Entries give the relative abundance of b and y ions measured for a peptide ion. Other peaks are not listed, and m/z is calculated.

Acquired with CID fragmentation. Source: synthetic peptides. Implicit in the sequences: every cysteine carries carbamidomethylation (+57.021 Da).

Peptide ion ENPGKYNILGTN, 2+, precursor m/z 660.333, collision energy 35
234.108 = 2 [y2]
244.093 = 6 [b2]
291.130 = 8 [y3]
341.146 = 1 [b3]
345.166 = 1 [b6++]
398.167 = 1 [b4]
402.188 = 1 [b7++]
404.214 = 11 [y4]
458.730 = 1 [b8++]
461.753 = 1 [y8++]
490.264 = 1 [y9++]
515.272 = 2 [b9++]
517.298 = 4 [y5]
526.262 = 1 [b5]
538.790 = 100 [y10++]
543.783 = 2 [b10++]
594.306 = 8 [b11++]
595.812 = 3 [y11++]
631.341 = 3 [y6]
689.325 = 1 [b6]
794.404 = 4 [y7]
803.368 = 2 [b7]
916.452 = 8 [b8]
922.499 = 1 [y8]
979.521 = 2 [y9]
1029.536 = 12 [b9]
1076.573 = 25 [y10]
1086.558 = 4 [b10]
1187.605 = 1 [b11]
1190.616 = 1 [y11]

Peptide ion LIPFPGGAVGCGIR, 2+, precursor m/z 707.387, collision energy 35
227.175 = 1 [b2]
288.203 = 1 [y2]
324.228 = 1 [b3]
345.224 = 1 [y3]
395.205 = 1 [y8++]
471.297 = 1 [b4]
472.243 = 10 [y10++]
505.255 = 1 [y4]
545.777 = 1 [y11++]
562.277 = 1 [y5]
568.349 = 1 [b5]
594.303 = 100 [y12++]
625.371 = 1 [b6]
650.845 = 1 [y13++]
661.345 = 1 [y6]
682.392 = 1 [b7]
732.382 = 1 [y7]
753.429 = 1 [b8]
789.404 = 1 [y8]
846.425 = 1 [y9]
852.498 = 1 [b9]
909.519 = 1 [b10]
943.478 = 11 [y10]
1069.550 = 1 [b11]
1090.546 = 1 [y11]
1126.571 = 1 [b12]
1187.599 = 6 [y12]
1239.655 = 1 [b13]

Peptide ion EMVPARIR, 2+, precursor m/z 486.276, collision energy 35
175.119 = 19 [y1]
258.174 = 1 [y4++]
261.090 = 31 [b2]
288.203 = 7 [y2]
306.701 = 77 [y5++]
342.679 = 29 [b6++]
356.235 = 27 [y6++]
360.159 = 3 [b3]
399.221 = 7 [b7++]
421.755 = 100 [y7++]
444.304 = 4 [y3]
515.341 = 4 [y4]
528.249 = 1 [b5]
612.394 = 80 [y5]
684.350 = 10 [b6]
711.462 = 9 [y6]
797.434 = 18 [b7]
842.503 = 1 [y7]

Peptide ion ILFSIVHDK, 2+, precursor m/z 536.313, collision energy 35
227.175 = 19 [b2]
262.140 = 5 [y2]
349.695 = 1 [y6++]
374.244 = 4 [b3]
399.199 = 7 [y3]
405.747 = 1 [b7++]
423.229 = 34 [y7++]
461.276 = 3 [b4]
479.771 = 15 [y8++]
498.267 = 17 [y4]
574.360 = 2 [b5]
611.351 = 8 [y5]
673.428 = 1 [b6]
698.383 = 25 [y6]
810.487 = 7 [b7]
845.452 = 100 [y7]
925.514 = 4 [b8]
958.536 = 4 [y8]

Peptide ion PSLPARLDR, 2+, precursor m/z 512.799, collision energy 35
175.119 = 35 [y1]
185.092 = 4 [b2]
280.169 = 8 [y4++]
290.146 = 1 [y2]
298.176 = 3 [b3]
364.214 = 14 [y6++]
368.229 = 1 [b7++]
395.229 = 1 [b4]
403.230 = 4 [y3]
420.756 = 11 [y7++]
425.743 = 3 [b8++]
464.272 = 8 [y8++]
466.266 = 2 [b5]
622.367 = 3 [b6]
630.368 = 2 [y5]
727.421 = 6 [y6]
735.451 = 3 [b7]
840.505 = 1 [y7]
850.478 = 100 [b8]
927.537 = 1 [y8]

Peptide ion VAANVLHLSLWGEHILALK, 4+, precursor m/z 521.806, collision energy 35
147.113 = 1 [y1]
166.121 = 1 [y3++]
171.113 = 3 [b2]
222.663 = 1 [y4++]
232.159 = 1 [y6+++]
242.150 = 1 [b3]
260.197 = 1 [y2]
275.173 = 1 [y7+++]
294.180 = 1 [y8+++]
331.234 = 1 [y3]
347.734 = 1 [y6++]
353.206 = 1 [b7++]
356.193 = 1 [b4]
356.206 = 1 [y9+++]
412.255 = 1 [y7++]
440.766 = 1 [y8++]
444.318 = 1 [y4]
453.264 = 1 [b9++]
455.261 = 1 [b5]
460.606 = 1 [y12+++]
506.293 = 1 [y13+++]
533.806 = 1 [y9++]
543.987 = 3 [y14+++]
547.635 = 1 [b15+++]
557.402 = 1 [y5]
568.345 = 1 [b6]
577.010 = 2 [y15+++]
585.330 = 1 [b16+++]
609.009 = 1 [b17+++]
615.024 = 6 [y16+++]
631.356 = 1 [b12++]
633.864 = 2 [y11++]
638.703 = 100 [y17+++]
690.406 = 2 [y12++]
694.461 = 1 [y6]
695.878 = 1 [b13++]
705.404 = 1 [b7]
758.935 = 3 [y13++]
764.407 = 1 [b14++]
815.477 = 2 [y14++]
823.504 = 1 [y7]
865.012 = 1 [y15++]
877.491 = 1 [b16++]
880.525 = 1 [y8]
905.520 = 1 [b9]
913.010 = 1 [b17++]
1018.604 = 1 [b10]
1066.604 = 1 [y9]
1179.688 = 1 [y10]
1266.720 = 1 [y11]

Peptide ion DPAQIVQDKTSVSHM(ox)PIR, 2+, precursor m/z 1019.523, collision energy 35
284.124 = 1 [b3]
288.203 = 1 [y2]
385.256 = 3 [y3]
412.183 = 2 [b4]
498.261 = 1 [b9++]
522.269 = 1 [y9++]
525.267 = 4 [b5]
532.291 = 1 [y4]
548.785 = 1 [b10++]
586.316 = 1 [y10++]
592.301 = 1 [b11++]
624.335 = 4 [b6]
643.830 = 1 [y11++]
669.350 = 2 [y5]
685.352 = 1 [b13++]
707.859 = 1 [y12++]
752.394 = 4 [b7]
756.382 = 8 [y6]
757.393 = 3 [y13++]
813.935 = 2 [y14++]
827.399 = 1 [b15++]
855.451 = 4 [y7]
867.421 = 6 [b8]
875.925 = 1 [b16++]
932.467 = 1 [b17++]
942.483 = 6 [y8]
962.009 = 100 [y17++]
995.516 = 2 [b9]
1043.530 = 5 [y9]
1096.563 = 2 [b10]
1171.625 = 11 [y10]
1183.595 = 1 [b11]
1282.664 = 3 [b12]
1286.652 = 4 [y11]
1414.711 = 5 [y12]
1506.755 = 2 [b14]
1513.779 = 3 [y13]
1626.863 = 1 [y14]
1653.790 = 1 [b15]
1754.922 = 1 [y15]
1863.927 = 1 [b17]

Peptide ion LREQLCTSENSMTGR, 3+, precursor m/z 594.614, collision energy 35
175.119 = 1 [y1]
200.121 = 1 [b3++]
232.140 = 9 [y2]
264.150 = 1 [b4++]
270.192 = 4 [b2]
276.134 = 5 [y5++]
320.692 = 4 [b5++]
333.155 = 34 [y6++]
333.188 = 34 [y3]
397.677 = 4 [y7++]
399.235 = 4 [b3]
400.708 = 18 [b6++]
441.193 = 11 [y8++]
451.232 = 23 [b7++]
464.229 = 57 [y4]
491.717 = 24 [y9++]
494.748 = 39 [b8++]
527.294 = 22 [b4]
551.261 = 71 [y5]
559.269 = 100 [b9++]
571.732 = 24 [y10++]
616.290 = 38 [b10++]
628.274 = 6 [y11++]
640.378 = 35 [b5]
659.806 = 56 [b11++]
665.304 = 79 [y6]
692.303 = 3 [y12++]
725.327 = 20 [b12++]
775.851 = 30 [b13++]
794.346 = 29 [y7]
800.408 = 23 [b6]
804.361 = 6 [b14++]
834.875 = 3 [y14++]
881.378 = 34 [y8]
901.456 = 19 [b7]
982.426 = 18 [y9]
988.488 = 10 [b8]
1117.531 = 9 [b9]
1142.457 = 1 [y10]

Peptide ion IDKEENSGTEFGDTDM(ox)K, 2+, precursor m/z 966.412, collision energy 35
294.148 = 26 [y2]
357.213 = 4 [b3]
409.175 = 6 [y3]
437.201 = 1 [b8++]
486.256 = 15 [b4]
510.223 = 42 [y4]
530.219 = 1 [y9++]
552.246 = 1 [b10++]
558.729 = 1 [y10++]
602.245 = 1 [y11++]
615.298 = 14 [b5]
625.250 = 6 [y5]
654.291 = 1 [b12++]
659.267 = 1 [y12++]
682.271 = 30 [y6]
723.788 = 1 [y13++]
729.341 = 16 [b6]
762.328 = 1 [b14++]
788.309 = 1 [y14++]
816.373 = 15 [b7]
819.842 = 3 [b15++]
829.340 = 51 [y7]
852.357 = 100 [y15++]
873.395 = 6 [b8]
893.360 = 6 [b16++]
909.870 = 15 [y16++]
958.382 = 19 [y8]
974.443 = 3 [b9]
1059.430 = 11 [y9]
1103.485 = 31 [b10]
1116.451 = 31 [y10]
1203.483 = 26 [y11]
1250.554 = 23 [b11]
1307.575 = 5 [b12]
1317.526 = 29 [y12]
1422.602 = 64 [b13]
1446.569 = 18 [y13]
1523.650 = 7 [b14]
1575.612 = 13 [y14]
1638.677 = 87 [b15]
1703.707 = 1 [y15]
1785.712 = 2 [b16]

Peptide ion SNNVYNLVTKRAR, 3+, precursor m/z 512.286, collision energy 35
175.119 = 2 [y1]
202.082 = 13 [b2]
246.156 = 1 [y2]
265.680 = 1 [y4++]
316.125 = 9 [b3]
316.204 = 9 [y5++]
365.738 = 4 [y6++]
402.257 = 1 [y3]
415.194 = 11 [b4]
422.280 = 7 [y7++]
479.301 = 19 [y8++]
530.352 = 1 [y4]
560.833 = 93 [y9++]
567.301 = 1 [b10++]
578.257 = 1 [b5]
610.367 = 46 [y10++]
631.400 = 2 [y5]
645.352 = 2 [b11++]
667.389 = 100 [y11++]
692.300 = 1 [b6]
724.410 = 4 [y12++]
730.468 = 11 [y6]
805.384 = 1 [b7]
843.552 = 1 [y7]
904.452 = 1 [b8]
1005.500 = 1 [b9]
1133.595 = 1 [b10]

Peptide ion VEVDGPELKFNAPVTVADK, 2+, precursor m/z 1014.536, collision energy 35
328.187 = 1 [b3]
333.177 = 6 [y3]
432.245 = 4 [y4]
443.214 = 1 [b4]
484.258 = 1 [b9++]
500.235 = 1 [b5]
531.285 = 1 [y10++]
533.293 = 8 [y5]
595.332 = 2 [y11++]
597.288 = 1 [b6]
632.361 = 2 [y6]
650.333 = 1 [b12++]
651.874 = 2 [y12++]
716.396 = 2 [y13++]
726.330 = 4 [b7]
729.414 = 31 [y7]
748.393 = 1 [b14++]
764.922 = 9 [y14++]
793.433 = 100 [y15++]
798.917 = 4 [b15++]
800.451 = 16 [y8]
839.415 = 12 [b8]
848.451 = 2 [b16++]
850.946 = 17 [y16++]
883.970 = 4 [b17++]
900.481 = 33 [y17++]
914.494 = 15 [y9]
941.483 = 12 [b18++]
965.002 = 5 [y18++]
967.509 = 6 [b9]
1061.563 = 38 [y10]
1114.578 = 5 [b10]
1189.658 = 24 [y11]
1228.621 = 8 [b11]
1299.658 = 23 [b12]
1302.742 = 15 [y12]
1396.711 = 1 [b13]
1431.784 = 1 [y13]
1495.779 = 11 [b14]
1528.837 = 4 [y14]
1585.858 = 7 [y15]
1596.827 = 5 [b15]
1695.895 = 11 [b16]
1700.885 = 2 [y16]
1766.932 = 5 [b17]
1799.954 = 1 [y17]
1881.959 = 5 [b18]